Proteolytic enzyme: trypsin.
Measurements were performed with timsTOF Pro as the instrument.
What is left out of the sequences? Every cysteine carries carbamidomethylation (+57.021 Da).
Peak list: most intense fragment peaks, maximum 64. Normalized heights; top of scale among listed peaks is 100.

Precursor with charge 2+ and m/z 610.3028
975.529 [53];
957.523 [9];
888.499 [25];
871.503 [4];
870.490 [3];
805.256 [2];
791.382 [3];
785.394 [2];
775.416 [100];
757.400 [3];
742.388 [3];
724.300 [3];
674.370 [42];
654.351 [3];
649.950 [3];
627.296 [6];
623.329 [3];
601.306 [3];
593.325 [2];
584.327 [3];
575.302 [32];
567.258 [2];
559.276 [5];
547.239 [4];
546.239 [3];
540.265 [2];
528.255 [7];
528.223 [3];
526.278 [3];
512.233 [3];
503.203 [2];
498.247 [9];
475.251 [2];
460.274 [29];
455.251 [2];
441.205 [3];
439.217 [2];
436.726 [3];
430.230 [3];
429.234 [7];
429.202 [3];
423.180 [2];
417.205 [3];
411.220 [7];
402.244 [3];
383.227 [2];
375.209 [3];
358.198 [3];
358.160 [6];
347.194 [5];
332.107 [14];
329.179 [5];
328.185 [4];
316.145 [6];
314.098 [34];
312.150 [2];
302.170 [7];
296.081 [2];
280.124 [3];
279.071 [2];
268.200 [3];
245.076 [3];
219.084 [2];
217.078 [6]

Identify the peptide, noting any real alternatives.
DESLTVDIEAK 99%

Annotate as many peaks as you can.
775.416 y7 | 975.529 y9 | 674.370 y6 | 314.098 b3-H2O | 575.302 y5 | 460.274 y4 | 888.499 y8 | 332.107 b3 | 957.523 y9-H2O | 302.170 int. SLT | 429.234 int. LTVD | 217.078 a2 | 358.160 int. DIE | 627.296 b6-H2O | 329.179 y3-H2O | 347.194 y3 | 328.185 int. VDI | 245.076 b2 | 757.400 y7-H2O | 546.239 b5 | 870.490 y8-H2O | 528.223 b5-H2O

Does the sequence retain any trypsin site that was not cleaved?
None were missed.

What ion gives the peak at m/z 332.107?
The ion b3 accounts for m/z 332.107: the first 3 residues (DES), charge 1+.